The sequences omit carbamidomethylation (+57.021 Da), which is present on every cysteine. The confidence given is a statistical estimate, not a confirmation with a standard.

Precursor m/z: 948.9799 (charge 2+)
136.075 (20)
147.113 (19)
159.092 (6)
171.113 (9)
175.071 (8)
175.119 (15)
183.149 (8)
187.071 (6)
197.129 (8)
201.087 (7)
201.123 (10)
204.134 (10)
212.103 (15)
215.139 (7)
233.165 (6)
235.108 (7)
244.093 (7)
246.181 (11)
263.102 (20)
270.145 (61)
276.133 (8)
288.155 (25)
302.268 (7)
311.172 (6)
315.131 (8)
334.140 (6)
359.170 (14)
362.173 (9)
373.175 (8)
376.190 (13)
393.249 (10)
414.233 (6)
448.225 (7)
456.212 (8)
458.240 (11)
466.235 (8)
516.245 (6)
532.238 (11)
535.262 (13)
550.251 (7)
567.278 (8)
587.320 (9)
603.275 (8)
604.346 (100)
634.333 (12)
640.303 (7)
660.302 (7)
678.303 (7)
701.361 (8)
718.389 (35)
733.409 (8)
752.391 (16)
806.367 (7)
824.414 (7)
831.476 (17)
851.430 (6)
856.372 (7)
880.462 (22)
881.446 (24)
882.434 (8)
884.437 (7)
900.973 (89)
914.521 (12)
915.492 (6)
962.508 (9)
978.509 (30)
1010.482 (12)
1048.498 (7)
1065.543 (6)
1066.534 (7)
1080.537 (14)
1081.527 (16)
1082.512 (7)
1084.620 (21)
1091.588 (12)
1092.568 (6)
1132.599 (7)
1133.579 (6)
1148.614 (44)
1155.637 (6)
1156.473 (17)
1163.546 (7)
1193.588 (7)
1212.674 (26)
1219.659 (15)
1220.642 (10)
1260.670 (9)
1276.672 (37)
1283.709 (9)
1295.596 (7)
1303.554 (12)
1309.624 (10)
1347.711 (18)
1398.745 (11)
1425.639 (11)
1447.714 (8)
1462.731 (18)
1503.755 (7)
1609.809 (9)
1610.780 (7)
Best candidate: SSIFDAGAGIM(ox)LNPNFVK
Estimated probability: 0.99
PTMs: oxidation on M11
Chemical formula: C85H133N21O26S
Theoretical neutral mass: 1895.9451 Da
Bonds covered: 15 of 17
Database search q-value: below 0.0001
Protein's organism: Ectocarpus siliculosus
Observed mass: 1895.945 Da
Residues the ladder does not order: P14-N15
Peak labels: 147.11 is y1; 175.07 is b2; 244.09 is internal DAG; 246.18 is y2; 270.15 is b3-18; 288.16 is b3; 315.13 is internal DAGA; 334.14 is internal FDA; 359.17 is internal PNF; 376.19 is internal IFD; 393.25 is y3; 458.24 is internal PNFV; 532.24 is b5-18; 550.25 is b5; 587.32 is y5-17; 603.28 is b6-18; 604.35 is y5; 660.30 is b7-18; 678.30 is b7; 701.36 is y6-17; 718.39 is y6; 806.37 is b9; 831.48 is y7; 978.51 is y8; 1084.62 is y10-64; 1091.59 is y9; 1148.61 is y10; 1212.67 is y12-64; 1219.66 is y11; 1276.67 is y12; 1283.71 is y13-64; 1347.71 is y13; 1398.75 is y14-64; 1462.73 is y14; 1609.81 is y15

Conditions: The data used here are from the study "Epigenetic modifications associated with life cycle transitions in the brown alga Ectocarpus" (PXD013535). The material is from Ectocarpus siliculosus. Recorded for this sample: strain: Ec32; material: histones from isolated nuclei; extract: acid-extracted histones, SDS-PAGE gel band, protease digest. Proteins were cut into peptides with trypsin. Data were collected with HCD fragmentation on Q Exactive HF-X.